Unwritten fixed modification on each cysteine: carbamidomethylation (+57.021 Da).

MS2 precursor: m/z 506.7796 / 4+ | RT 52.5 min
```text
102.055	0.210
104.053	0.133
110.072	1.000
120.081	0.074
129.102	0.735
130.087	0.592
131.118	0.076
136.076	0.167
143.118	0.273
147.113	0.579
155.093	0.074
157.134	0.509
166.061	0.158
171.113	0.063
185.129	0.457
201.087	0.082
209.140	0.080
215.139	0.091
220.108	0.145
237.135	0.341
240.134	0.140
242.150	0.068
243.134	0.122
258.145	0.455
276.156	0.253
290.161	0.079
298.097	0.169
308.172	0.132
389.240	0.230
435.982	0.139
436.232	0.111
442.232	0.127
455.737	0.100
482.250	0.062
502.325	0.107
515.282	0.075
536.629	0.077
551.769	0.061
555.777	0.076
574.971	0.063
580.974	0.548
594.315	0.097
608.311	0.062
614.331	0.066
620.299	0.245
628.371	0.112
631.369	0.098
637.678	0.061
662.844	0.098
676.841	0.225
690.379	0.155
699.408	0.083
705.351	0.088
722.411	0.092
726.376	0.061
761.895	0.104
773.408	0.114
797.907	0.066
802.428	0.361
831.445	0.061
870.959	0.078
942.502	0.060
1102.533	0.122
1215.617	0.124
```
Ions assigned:
* 147.11 = y1
* 276.16 = y2
* 389.24 = y3
* 502.33 = y4
* 631.37 = y5
* 831.45 = y7
* 722.41 = y13++
* 802.43 = y14++
* 870.96 = y15++
* 580.97 = y15+++
* 435.98 = y15++++
* 637.68 = y17+++
* 185.13 = b2
* 761.90 = b14++
* 129.10 = y1-H2O
* 130.09 = y1-NH3
* 258.15 = y2-H2O
* 157.13 = a2
* 143.12 = int AV-CO
* 171.11 = int AV
* 201.09 = int AE
* 209.14 = int VH-CO
* 215.14 = int EI-CO
* 237.14 = int VH
* 243.13 = int EI
* 298.10 = int HC
* 308.17 = int AVH
* 102.06 = immonium E
* 110.07 = immonium H
* 436.23 = y15++++ isotope
Suggested sequence: IAVHCTVRGAKAEEILEK [99%]
Modifications: only the fixed ones | Calculated monoisotopic mass: 2023.0884 Da | Matched intensity: 70% | Bonds covered: 11 of 17 | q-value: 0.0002 | Protein: Large ribosomal subunit protein uL5 (Rpl11, Q9CXW4) | Taxon: Mus musculus | Stretches of unproven order: T6-K11, A12-E13
Probably mixed in: KSEIGIAMGSGTAVAK/3 at m/z 507.28, with b5 515.28, b6 628.37, y8 690.38, b7 699.41

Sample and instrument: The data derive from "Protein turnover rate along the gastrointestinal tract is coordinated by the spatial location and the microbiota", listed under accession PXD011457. The sample analysed here came from Mus musculus. Sample details: fraction: SAX fraction pH 11. Cleaved with trypsin. Fragmentation: HCD.